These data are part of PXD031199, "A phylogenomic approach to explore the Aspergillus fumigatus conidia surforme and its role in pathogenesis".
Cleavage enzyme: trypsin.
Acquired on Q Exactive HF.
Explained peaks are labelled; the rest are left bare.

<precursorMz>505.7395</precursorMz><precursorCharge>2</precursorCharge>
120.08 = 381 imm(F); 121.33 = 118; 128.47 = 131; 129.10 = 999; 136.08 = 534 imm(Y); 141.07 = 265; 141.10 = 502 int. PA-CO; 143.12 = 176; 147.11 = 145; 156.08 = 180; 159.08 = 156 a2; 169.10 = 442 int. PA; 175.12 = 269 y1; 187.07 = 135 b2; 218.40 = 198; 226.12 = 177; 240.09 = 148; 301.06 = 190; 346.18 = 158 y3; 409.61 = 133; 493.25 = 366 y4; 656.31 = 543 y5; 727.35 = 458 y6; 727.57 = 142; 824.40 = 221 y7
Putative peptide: GEPAYFGNR
Reliability: 99%
Chemical formula: C45H63N13O14; Calculated mass: 1009.4617 Da; Precursor error: +2.7 ppm; Bond coverage: 6 of 8; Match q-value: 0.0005; Observed mass: 1009.464 Da